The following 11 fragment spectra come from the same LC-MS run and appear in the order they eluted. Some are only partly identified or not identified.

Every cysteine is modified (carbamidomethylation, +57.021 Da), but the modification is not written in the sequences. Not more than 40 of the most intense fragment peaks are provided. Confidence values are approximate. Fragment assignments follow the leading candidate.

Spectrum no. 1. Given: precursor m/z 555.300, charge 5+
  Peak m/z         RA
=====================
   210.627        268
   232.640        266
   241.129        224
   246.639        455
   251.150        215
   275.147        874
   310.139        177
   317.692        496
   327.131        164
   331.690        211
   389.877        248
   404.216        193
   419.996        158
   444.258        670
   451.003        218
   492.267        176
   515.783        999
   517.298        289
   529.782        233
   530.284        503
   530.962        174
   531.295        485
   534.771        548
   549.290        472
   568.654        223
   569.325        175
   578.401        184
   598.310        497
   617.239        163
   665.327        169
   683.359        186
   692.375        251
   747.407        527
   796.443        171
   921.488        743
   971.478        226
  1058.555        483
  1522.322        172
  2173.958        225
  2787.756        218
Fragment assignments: {"y4": 404.216, "y5": 517.298, "y9": 971.478, "y10++": 534.771, "b4": 492.267, "b4++": 246.639, "b5": 549.290, "b5++": 275.147, "b6++": 331.690, "b9": 921.488, "b10": 1058.555, "b10++": 529.782, "b11++": 598.310, "b13++": 683.359, "b14++": 747.407, "b15+++": 530.962, "b16+++": 568.654, "b2-NH3": 241.129, "internal HL": 251.150, "internal PPD": 310.139, "internal PDN": 327.131, "internal PPDNQL": 665.327, "b10++ 13C": 530.284, "b15+++ 13C": 531.295}
Potential peptides:
#1 TRPHGITTGHHLGKPLPPDNQLKAEG at M+1 - secure

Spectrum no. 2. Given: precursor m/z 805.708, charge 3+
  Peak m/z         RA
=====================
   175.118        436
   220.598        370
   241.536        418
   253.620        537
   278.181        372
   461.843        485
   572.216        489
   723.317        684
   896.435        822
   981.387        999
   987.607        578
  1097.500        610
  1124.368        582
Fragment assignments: {"y1": 175.118, "y5": 723.317, "y7": 981.387, "b8": 896.435}
Potential peptides:
#1 GRYFVSGEVFYKEENCHHR at M+1 - uncertain

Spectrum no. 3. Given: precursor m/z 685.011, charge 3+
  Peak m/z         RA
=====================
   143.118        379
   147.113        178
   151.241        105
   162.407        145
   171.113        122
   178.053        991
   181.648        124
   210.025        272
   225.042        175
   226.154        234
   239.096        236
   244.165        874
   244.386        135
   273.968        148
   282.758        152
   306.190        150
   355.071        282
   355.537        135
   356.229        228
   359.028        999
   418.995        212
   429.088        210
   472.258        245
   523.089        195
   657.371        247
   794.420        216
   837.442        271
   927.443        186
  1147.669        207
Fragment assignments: {"y1": 147.113, "y2": 244.165, "y4": 472.258, "y6": 657.371, "b2": 171.113, "b4": 356.229, "b5-H2O++": 226.154, "a2": 143.118}
Potential peptides:
#1 GLKGIENMDNWHGKPMPK at M+1 - probable

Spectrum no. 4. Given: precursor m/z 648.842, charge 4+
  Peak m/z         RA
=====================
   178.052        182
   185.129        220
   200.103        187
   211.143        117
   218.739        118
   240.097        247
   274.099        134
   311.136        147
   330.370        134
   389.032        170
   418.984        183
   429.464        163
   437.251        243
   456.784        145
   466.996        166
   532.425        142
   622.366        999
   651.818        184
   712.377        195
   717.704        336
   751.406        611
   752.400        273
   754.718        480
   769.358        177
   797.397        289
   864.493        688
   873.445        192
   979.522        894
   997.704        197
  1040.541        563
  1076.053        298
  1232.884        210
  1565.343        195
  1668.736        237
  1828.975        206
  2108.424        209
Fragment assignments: {"y3": 437.251, "y5": 622.366, "y6": 751.406, "y7": 864.493, "y8": 979.522, "y19++": 1040.541, "y20++": 1076.053, "y20+++": 717.704, "b2": 185.129, "internal AQ": 200.103}
Potential peptides:
#1 IAQQASASGRVTVDEVDLEGKYVR at M+1 - probable

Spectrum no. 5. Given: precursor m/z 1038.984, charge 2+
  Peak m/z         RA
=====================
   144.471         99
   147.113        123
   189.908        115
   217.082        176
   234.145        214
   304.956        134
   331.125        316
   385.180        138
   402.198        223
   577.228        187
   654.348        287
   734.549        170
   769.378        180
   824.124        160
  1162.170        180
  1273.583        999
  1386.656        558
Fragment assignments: {"y1": 147.113, "y2": 234.145, "y6": 654.348, "y7": 769.378, "y12": 1273.583, "y13": 1386.656, "b2": 217.082, "b3": 331.125, "b5": 577.228}
Potential peptides:
#1 TDNVM(ox)ILGDFNADGSYLSK at M+1 - secure

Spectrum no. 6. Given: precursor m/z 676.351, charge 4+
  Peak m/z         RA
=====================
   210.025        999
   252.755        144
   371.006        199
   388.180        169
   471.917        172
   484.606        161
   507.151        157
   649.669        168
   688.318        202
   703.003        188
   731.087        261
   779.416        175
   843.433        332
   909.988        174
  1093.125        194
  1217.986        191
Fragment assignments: {"y13++": 779.416, "y14++": 843.433, "b6": 688.318, "b7++": 388.180}
Potential peptides:
#1 DRSTVESQLQDVQALLQEETRQK at M+1 - uncertain

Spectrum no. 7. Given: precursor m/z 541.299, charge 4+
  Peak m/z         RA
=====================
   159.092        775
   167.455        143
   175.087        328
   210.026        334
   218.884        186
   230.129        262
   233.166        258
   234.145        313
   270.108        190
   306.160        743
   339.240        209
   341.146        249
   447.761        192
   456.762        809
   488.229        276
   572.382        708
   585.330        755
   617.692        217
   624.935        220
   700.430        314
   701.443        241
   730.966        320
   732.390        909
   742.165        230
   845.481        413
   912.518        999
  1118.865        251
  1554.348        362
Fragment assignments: {"y2": 234.145, "y5": 572.382, "y7": 700.430, "y9": 912.518, "y9++": 456.762, "b5": 585.330, "b6": 732.390, "b7": 845.481, "y9-H2O++": 447.761, "internal PDG": 270.108, "internal PLK": 339.240, "internal APDG": 341.146, "imm(W)": 159.092}
Potential peptides:
#1 KEDLVFIFWAPDGAPLKSK at M+1 - probable

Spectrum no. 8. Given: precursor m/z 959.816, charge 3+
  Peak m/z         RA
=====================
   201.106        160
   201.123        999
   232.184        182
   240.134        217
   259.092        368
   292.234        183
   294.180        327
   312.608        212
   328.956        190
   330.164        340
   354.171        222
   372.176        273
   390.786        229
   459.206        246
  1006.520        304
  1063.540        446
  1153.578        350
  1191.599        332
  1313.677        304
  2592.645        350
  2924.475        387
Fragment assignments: {"y2": 294.180, "y9": 1006.520, "y10": 1063.540, "y11": 1191.599, "b2": 201.123, "b3": 330.164, "b4": 459.206, "internal EE": 259.092, "internal IEE": 372.176}
Potential peptides:
#1 SIEELEAEMLNGQKLQGPQTSAEVFK at M+1 - favoured
#2 SIEELEAEMLN(deam)GQKLQGPQTSAEVFK - outside chance
Either deamidation, or the instrument picked a heavier isotope.

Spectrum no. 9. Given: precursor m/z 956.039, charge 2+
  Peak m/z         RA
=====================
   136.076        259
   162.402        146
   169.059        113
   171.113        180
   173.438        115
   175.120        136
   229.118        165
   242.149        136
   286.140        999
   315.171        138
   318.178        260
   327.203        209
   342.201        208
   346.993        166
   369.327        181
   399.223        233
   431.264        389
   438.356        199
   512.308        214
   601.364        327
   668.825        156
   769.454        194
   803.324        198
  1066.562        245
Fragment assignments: {"y3": 318.178, "y4": 431.264, "y6": 601.364, "b2": 171.113, "b3": 286.140, "b4": 399.223, "b5": 512.308, "internal DL": 229.118, "internal QI": 242.149, "internal DLL": 342.201}
Potential peptides:
#1 AVDLLLDNDQIVAVLGNK at M+1 - probable

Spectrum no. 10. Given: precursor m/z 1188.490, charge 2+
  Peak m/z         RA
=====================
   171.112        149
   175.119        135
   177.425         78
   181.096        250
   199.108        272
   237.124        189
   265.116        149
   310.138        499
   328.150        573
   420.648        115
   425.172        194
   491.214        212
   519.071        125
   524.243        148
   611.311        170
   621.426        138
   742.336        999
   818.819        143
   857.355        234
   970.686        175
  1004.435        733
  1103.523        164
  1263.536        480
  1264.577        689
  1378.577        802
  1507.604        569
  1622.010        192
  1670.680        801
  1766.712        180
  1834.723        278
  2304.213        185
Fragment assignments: {"y1": 175.119, "y5": 742.336, "y6": 857.355, "y7": 1004.435, "y8": 1103.523, "y9": 1263.536, "y10": 1378.577, "y11": 1507.604, "y12": 1670.680, "b5-H2O": 524.243, "internal PT-CO": 171.112, "internal PT-H2O": 181.096, "internal PT": 199.108, "internal PTE-H2O": 310.138, "internal PTE": 328.150, "internal PTEY": 491.214}
Potential peptides:
#1 VDPTEYYEDCVFDMCLYR at M+1 - secure

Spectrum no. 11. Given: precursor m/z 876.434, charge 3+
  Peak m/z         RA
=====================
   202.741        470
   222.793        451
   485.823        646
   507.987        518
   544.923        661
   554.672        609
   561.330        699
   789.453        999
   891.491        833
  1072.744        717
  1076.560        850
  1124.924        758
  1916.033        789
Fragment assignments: {"y5": 561.330, "y7": 789.453, "y10": 1076.560}
Potential peptides:
#1 LEPFSPLCIYGICGETVETALTR at M+1 - uncertain

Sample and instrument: This sample is of Salmo salar origin. The study tested how diets with graded levels of black soldier fly larvae meal or paste, replacing part of the protein of a fishmeal and plant protein control diet, affect gut health, immune response and the skin mucus proteome of pre-smolt Atlantic salmon. Seven diets (two controls, three larvae meal levels, two larvae paste levels) were fed to triplicate tanks for seven weeks, and skin mucus from three fish per diet was analysed by label-free proteomics. Conditions of this sample: material: skin mucus; time: 7 weeks of feeding. Peptides were generated by digestion with trypsin. Which instrument and fragmentation? Q Exactive and HCD.